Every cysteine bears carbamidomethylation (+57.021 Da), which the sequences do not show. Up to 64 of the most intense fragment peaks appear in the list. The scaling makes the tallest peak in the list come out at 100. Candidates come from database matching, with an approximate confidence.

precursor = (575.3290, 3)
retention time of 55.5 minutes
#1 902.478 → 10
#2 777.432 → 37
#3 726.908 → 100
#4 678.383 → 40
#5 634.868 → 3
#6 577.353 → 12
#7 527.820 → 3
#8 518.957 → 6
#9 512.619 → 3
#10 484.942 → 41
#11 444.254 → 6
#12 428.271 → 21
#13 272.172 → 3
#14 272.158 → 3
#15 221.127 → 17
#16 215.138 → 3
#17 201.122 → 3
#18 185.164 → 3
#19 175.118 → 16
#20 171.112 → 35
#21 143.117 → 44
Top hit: GITPSDVTVVVLDRPR
P(correct): 99%
Modified residues: none
Monoisotopic mass: 1722.9628 Da
Order not fixed by the main ion series: G1-I2, T8-D13
Fragment ions:
#1 902.478 → 10 = unassigned
#2 777.432 → 37 = y14 2+
#3 726.908 → 100 = b14 2+
#4 678.383 → 40 = y12 2+
#5 634.868 → 3 = y11 2+
#6 577.353 → 12 = y10 2+
#7 527.820 → 3 = y9 2+
#8 518.957 → 6 = unassigned
#9 512.619 → 3 = unassigned
#10 484.942 → 41 = y13 3+
#11 444.254 → 6 = unassigned
#12 428.271 → 21 = y3
#13 272.172 → 3 = y2
#14 272.158 → 3 = b3
#15 221.127 → 17 = unassigned
#16 215.138 → 3 = int IT
#17 201.122 → 3 = int VT
#18 185.164 → 3 = unassigned
#19 175.118 → 16 = y1
#20 171.112 → 35 = b2
#21 143.117 → 44 = a2

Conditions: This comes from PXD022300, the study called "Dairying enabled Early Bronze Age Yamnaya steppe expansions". The sample: organism: Homo sapiens; material: dental calculus (ancient). The proteins underwent trypsin digestion. Run on Q Exactive HF.